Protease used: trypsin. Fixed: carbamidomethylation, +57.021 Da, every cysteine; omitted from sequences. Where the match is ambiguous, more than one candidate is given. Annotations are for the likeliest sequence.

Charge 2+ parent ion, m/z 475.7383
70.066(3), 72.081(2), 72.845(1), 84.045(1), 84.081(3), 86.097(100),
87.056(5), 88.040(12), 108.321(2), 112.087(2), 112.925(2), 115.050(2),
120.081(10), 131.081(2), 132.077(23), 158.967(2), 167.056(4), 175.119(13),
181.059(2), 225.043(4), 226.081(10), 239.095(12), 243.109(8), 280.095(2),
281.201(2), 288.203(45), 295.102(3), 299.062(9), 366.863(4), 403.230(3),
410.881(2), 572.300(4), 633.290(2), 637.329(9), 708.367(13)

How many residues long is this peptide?
The peptide has 8 residues.

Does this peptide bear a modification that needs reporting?
No modifications to list.

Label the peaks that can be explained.
175.119 → y1 +R
288.203 → y2 +L
403.230 → y3 +D
637.329 → y5 +SF
708.367 → y6 +A
243.109 → b2 +NQ
226.081 → b2-17
87.056 → a1
84.045 → Q-17 immonium
86.097 → L/I immonium
88.040 → D immonium
112.087 → R-17 immonium
120.081 → F immonium

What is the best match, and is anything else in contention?
NQASFDLR - very high, 98%